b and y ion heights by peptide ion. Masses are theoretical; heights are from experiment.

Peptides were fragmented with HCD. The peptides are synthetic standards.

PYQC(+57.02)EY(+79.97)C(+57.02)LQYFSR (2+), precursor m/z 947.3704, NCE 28
175.12 17 y1
261.12 56 b2
262.15 39 y2
389.18 81 b3
409.22 65 y3
549.21 19 b4
572.28 100 y4
678.26 17 b5
700.34 54 y5
753.28 12 y10^2
813.43 26 y6
817.31 12 y11^2
898.84 20 y12^2
921.28 19 b6
973.46 46 y7
1081.32 12 b7
1216.49 51 y8
1322.46 11 b9
1345.53 37 y9
1485.52 4 b10
1505.56 66 y10

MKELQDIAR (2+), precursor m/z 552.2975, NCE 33
175.12 11 y1
246.16 5 y2
260.14 18 b2
359.24 17 y3
389.19 19 b3
474.27 13 y4
486.78 36 y8^2
502.27 3 b4
602.33 26 y5
715.41 46 y6
745.35 2 b6
844.45 100 y7
972.55 13 y8

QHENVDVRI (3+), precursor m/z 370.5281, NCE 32
132.10 6 y1
255.11 2 b4^2
266.12 15 b2
288.20 19 y2
387.27 100 y3
395.17 18 b3
491.26 2 y8^2
502.30 66 y4
509.21 16 b4
601.37 4 y5
844.45 3 y7

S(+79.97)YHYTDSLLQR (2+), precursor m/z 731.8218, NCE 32
175.12 5 y1
468.13 2 b3
566.79 8 y9^2
616.38 8 y5
648.32 1 y10^2
731.40 100 y6
832.45 14 y7
995.52 27 y8

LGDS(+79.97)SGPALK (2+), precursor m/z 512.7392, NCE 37
147.11 100 y1
171.11 55 b2
260.20 53 y2
286.14 12 b3
331.23 9 y3
428.29 99 y4
485.31 87 y5
572.34 90 y6
739.34 19 y7
911.39 37 y9

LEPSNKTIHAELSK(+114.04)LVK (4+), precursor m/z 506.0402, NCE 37
147.11 100 y1
243.13 83 b2
246.18 45 y2
359.27 19 y3
474.25 6 b13^3
546.30 15 b10^2
569.83 42 y9^2
593.68 31 y15^3
601.40 19 y4
676.90 18 y11^2
688.44 46 y5
740.95 16 y12^2
797.97 20 y13^2
801.52 40 y6
841.48 48 y14^2
930.56 39 y7
1001.60 64 y8
1138.66 35 y9

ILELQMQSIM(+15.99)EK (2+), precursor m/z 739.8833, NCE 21
147.11 8 y1
227.18 69 b2
276.16 15 y2
356.22 77 b3
423.19 50 y3
469.30 38 b4
505.74 8 y8^2
536.27 15 y4
562.28 15 y9^2
597.36 38 b5
623.31 65 y5
626.80 46 y10^2
683.34 31 y11^2
728.40 31 b6
751.37 58 y6
856.46 31 b7
882.41 100 y7
943.49 8 b8
1010.46 88 y8
1056.58 12 b9
1123.55 65 y9
1203.61 8 b10
1252.59 65 y10
1332.65 4 b11

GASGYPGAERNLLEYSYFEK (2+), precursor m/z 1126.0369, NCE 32
129.07 5 b2
147.11 43 y1
216.10 7 b3
273.12 21 b4
276.16 61 y2
423.22 100 y3
436.18 29 b5
533.24 5 b6
586.29 47 y4
587.29 14 b12^2
643.83 6 b13^2
661.29 6 b8
673.32 55 y5
708.35 16 b14^2
789.88 8 b15^2
833.40 7 b16^2
836.38 46 y6
908.45 60 y15^2
946.44 6 b10
965.43 27 y7
989.98 8 y16^2
1018.49 8 y17^2
1060.48 12 b11
1062.01 21 y18^2
1078.51 14 y8
1173.56 21 b12
1286.65 28 b13
1415.69 63 b14
1461.74 6 y11
1578.75 29 b15
1665.79 20 b16
1815.89 29 y15
1828.85 16 b17
1975.92 9 b18

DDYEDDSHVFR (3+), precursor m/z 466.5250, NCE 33
175.12 45 y1
231.06 56 b2
279.66 55 y4^2
322.19 87 y2
323.18 62 y5^2
380.69 38 y6^2
394.12 3 b3
421.26 100 y3
438.20 88 y7^2
502.73 60 y8^2
523.17 4 b4
558.31 45 y4
584.26 22 y9^2
641.77 1 y10^2
645.35 55 y5
760.37 33 y6
875.40 62 y7
1004.44 26 y8

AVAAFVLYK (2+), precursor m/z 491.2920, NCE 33
147.11 37 y1
171.11 100 b2
242.15 37 b3
310.18 68 y2
313.19 6 b4
335.20 3 y5^2
423.26 66 y3
460.26 4 b5
522.33 26 y4
669.40 39 y5
740.43 32 y6
811.47 94 y7
910.54 2 y8

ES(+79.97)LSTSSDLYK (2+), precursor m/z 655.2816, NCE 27
147.11 16 y1
297.05 6 b2
310.18 21 y2
423.26 9 y3
450.72 4 y8^2
538.29 8 y4
625.32 26 y5
712.35 74 y6
813.40 76 y7
900.43 100 y8
1013.51 12 y9